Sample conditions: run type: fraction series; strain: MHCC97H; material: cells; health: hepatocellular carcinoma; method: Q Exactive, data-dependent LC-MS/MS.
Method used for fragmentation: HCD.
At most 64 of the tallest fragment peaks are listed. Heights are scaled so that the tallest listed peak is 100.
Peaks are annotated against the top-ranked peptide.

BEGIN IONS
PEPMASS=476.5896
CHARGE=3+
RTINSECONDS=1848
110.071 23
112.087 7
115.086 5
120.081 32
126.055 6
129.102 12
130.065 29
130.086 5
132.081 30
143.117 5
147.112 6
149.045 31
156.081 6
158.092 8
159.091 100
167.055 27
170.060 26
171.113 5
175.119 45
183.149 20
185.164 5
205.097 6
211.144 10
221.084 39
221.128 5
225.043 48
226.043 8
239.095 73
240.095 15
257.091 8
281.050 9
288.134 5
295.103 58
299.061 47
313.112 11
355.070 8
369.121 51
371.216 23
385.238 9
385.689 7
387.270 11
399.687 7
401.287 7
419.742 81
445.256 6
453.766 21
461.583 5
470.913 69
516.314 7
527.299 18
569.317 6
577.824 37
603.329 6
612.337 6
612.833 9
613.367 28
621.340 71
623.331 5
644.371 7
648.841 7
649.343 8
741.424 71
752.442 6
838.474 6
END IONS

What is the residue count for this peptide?
Residue count: 11.

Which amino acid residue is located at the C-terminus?
Residue: arginine (R).

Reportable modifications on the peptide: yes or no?
No, none to report.

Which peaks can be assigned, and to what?
175.119 is y1, 387.270 is y3, 516.314 is y4, 613.367 is y5, 385.238 is y6++, 453.766 is y7++, 527.299 is y8++, 577.824 is y9++, 621.340 is y10++, 158.092 is y1-NH3, 752.442 is y6-NH3, 445.256 is y7-NH3++, 569.317 is y9-NH3++, 612.337 is y10-H2O++, 612.833 is y10-NH3++, 399.687 is b6-NH3++, 470.913 is parent-NH3+++, 110.071 is immonium H, 112.087 is immonium R-NH3, 120.081 is immonium F, 159.091 is immonium W

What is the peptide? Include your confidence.
WSTFHRPELVR (almost certain)

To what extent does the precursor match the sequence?
The m/z calculates to 476.5896, so the error is 0.0 ppm.

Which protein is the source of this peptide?
Aldo-keto reductase family 1 member C3 (AKR1C3, P42330), residues 86 to 96.

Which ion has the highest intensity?
The m/z 159.091 peak is immonium W, meaning the immonium ion of tryptophan.

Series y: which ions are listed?
y1, y3, y4, y5, y6, y7, y8, y9 and y10.